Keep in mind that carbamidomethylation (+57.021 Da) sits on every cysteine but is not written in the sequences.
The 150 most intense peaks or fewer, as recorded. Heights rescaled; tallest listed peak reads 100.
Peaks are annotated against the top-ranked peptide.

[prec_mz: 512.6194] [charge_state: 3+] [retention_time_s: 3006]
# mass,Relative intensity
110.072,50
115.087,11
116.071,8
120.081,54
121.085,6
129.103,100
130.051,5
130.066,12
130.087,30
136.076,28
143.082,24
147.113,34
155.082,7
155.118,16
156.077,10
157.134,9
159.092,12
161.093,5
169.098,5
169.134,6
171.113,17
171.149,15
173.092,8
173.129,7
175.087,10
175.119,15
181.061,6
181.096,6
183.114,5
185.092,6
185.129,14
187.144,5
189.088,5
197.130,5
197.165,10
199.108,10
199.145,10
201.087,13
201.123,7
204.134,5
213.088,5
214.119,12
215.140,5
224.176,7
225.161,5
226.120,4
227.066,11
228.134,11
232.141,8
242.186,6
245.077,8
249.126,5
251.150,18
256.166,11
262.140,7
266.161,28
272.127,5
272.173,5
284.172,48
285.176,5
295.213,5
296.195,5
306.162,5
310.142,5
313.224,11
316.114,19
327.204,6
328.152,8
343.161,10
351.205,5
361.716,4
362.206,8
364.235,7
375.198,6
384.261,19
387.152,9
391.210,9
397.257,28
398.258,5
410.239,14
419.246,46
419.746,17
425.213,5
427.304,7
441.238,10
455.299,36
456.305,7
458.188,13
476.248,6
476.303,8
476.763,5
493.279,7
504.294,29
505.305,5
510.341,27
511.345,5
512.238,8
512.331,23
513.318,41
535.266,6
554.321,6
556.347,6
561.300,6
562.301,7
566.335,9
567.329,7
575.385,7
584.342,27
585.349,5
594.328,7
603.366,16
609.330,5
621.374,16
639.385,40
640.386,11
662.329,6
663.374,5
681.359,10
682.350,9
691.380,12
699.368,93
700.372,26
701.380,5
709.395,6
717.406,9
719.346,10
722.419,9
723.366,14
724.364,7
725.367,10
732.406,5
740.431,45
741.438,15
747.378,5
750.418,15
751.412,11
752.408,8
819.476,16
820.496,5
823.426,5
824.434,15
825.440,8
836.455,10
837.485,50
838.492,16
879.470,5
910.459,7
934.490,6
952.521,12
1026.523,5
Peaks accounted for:
- y1, 147.113
- y2, 284.172
- y3, 397.257
- y4, 510.341
- y5, 639.385
- y6, 740.431
- y7, 837.485
- y7++, 419.246
- y8++, 476.763
- b2, 242.186
- b3, 313.224
- b4, 384.261
- b5, 455.299
- b6, 584.342
- b7, 699.368
- y1-H2O, 129.103
- y1-NH3, 130.087
- y2-H2O, 266.161
- y5-H2O, 621.374
- y6-H2O, 722.419
- y6-H2O++, 361.716
- y6-NH3++, 362.206
- y7-H2O, 819.476
- y7-H2O++, 410.239
- b2-H2O, 224.176
- b2-NH3, 225.161
- b3-H2O, 295.213
- b3-NH3, 296.195
- b6-H2O, 566.335
- b7-H2O, 681.359
- b11-H2O++, 561.300
- a5, 427.304
- a6, 556.347
- AA-CO internal, 115.087
- AA internal, 143.082
- LA-CO internal, 157.134
- PT-CO internal, 171.113
- AE-CO internal, 173.092
- PT-H2O internal, 181.096
- DP-CO internal, 185.092
- LA internal, 185.129
- PT internal, 199.108
- AE internal, 201.087
- DP internal, 213.088
- AAA internal, 214.119
- ED-H2O internal, 227.066
- ED internal, 245.077
- LH internal, 251.150
- LAA internal, 256.166
- AAE internal, 272.127
- PTE-H2O internal, 310.142
- AED internal, 316.114
- LAAA internal, 327.204
- PTE internal, 328.152
- AAAE internal, 343.161
- ILH internal, 364.235
- AAED internal, 387.152
- PTEI internal, 441.238
- EILH internal, 493.279
- PTEIL internal, 554.321
- PTEILH internal, 691.380
- imm H, 110.072
- y2 iso1, 285.176
- y3 iso1, 398.258
- y7++ iso1, 419.746
- b5 iso1, 456.305
- y4 iso1, 511.345
- b6 iso1, 585.349
- y5 iso1, 640.386
- b7 iso1, 700.372
- b7 iso2, 701.380
- y6 iso1, 741.438
- y7 iso1, 838.492
Best hit: KLAAAEDPTEILHK (confidence 99%)
PTMs: none
Formula: C68H114N18O22
Precursor error: +0.6 ppm
Share of listed intensity explained: 63%
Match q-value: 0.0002
From protein: Uncharacterized protein (PBR_0176, D8DZW9)
Position in protein: 288-301
Residues the ladder does not order: K1-L2

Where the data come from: Derived from Segatella baroniae B14. The sample: strain: B14; material: cells; medium: M2-B. Enzyme: trypsin. Fragmentation was carried out by HCD, with Q Exactive HF as the instrument.